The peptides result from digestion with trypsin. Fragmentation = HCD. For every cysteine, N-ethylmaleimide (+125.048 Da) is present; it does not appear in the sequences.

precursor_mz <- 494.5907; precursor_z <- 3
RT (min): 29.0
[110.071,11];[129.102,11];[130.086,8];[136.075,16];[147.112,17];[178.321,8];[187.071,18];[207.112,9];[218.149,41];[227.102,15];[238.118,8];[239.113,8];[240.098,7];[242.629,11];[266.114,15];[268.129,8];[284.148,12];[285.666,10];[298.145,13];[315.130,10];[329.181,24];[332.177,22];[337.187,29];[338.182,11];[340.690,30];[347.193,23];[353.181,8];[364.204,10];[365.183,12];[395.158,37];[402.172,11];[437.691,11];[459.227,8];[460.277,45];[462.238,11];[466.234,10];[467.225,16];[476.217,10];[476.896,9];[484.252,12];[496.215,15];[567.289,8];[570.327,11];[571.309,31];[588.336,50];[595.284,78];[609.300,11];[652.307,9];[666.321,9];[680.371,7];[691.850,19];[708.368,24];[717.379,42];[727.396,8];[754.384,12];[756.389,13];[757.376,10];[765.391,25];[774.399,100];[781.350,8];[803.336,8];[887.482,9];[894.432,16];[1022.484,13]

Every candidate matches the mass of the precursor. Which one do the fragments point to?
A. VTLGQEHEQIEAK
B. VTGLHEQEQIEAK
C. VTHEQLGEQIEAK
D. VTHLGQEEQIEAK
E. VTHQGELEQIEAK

C

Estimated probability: 99%
Assigned peaks: y1+ = 147.112 | y2+ = 218.149 | y3+ = 347.193 | y4+ = 460.277 | y5+ = 588.336 | y6+ = 717.379 | y7+ = 774.399 | y8+ = 887.482 | y12++ = 691.850 | b3+ = 338.182 | b4+ = 467.225 | b5+ = 595.284 | b5++ = 298.145 | b6+ = 708.368 | b7+ = 765.391 | b8+ = 894.432 | b9+ = 1022.484 | y1-H2O+ = 129.102 | y1-NH3+ = 130.086 | y3-H2O+ = 329.181 | y5-H2O+ = 570.327 | y5-NH3+ = 571.309 | y5-H2O++ = 285.666 | y7-H2O+ = 756.389 | y7-NH3+ = 757.376 | a5+ = 567.289 | a6+ = 680.371 | internal-GE = 187.071 | internal-TH = 239.113 | internal-GEQ = 315.130 | internal-THEQ = 496.215 | imm(H) = 110.071